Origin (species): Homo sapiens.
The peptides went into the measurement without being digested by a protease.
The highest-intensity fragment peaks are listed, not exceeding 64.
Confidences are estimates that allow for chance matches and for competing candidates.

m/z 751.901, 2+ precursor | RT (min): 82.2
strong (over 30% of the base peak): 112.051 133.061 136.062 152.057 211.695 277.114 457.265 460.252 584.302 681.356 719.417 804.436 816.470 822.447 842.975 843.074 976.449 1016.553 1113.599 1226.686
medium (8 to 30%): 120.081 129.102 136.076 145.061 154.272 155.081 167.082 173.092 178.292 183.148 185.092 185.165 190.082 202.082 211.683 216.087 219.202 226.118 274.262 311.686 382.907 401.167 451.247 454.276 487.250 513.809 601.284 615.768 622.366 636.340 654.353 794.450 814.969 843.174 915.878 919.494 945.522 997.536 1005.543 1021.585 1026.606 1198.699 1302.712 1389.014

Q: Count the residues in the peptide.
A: It has 16 residues.

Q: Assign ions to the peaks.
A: 133.061 y2 +GG, 190.082 y3 +G, 277.114 y4 +S, 487.250 y6 +PI, 584.302 y7 +P, 681.356 y8 +P, 1005.543 y11 +RPA, 1302.712 y14 +PSL, 654.353 b6, 822.447 b8 +PA, 919.494 b9 +P, 460.252 b9++, 1016.553 b10 +P, 1113.599 b11 +P, 1226.686 b12 +I, 636.340 b6-H2O, 804.436 b8-H2O, 451.247 b9-H2O++, 173.092 a2, 794.450 a8, 1198.699 a12, 145.061 internal SG, 167.082 internal PS-H2O, 185.092 internal PS, 202.082 internal SGG, 454.276 internal PSLR, 622.366 internal PSLRPA

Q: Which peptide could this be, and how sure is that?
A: EAPSLRPAPPPISGGG [99%]

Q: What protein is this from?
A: Fibrinogen beta chain (FGB, P02675), residues 55 to 70.

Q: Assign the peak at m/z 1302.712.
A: The peak at m/z 1302.712 belongs to y14, i.e. the last 14 residues (PSLRPAPPPISGGG), charge 1+.

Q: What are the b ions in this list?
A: b6, b8, b9, b10, b11 and b12.

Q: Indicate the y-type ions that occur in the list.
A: y2, y3, y4, y6, y7, y8, y11 and y14.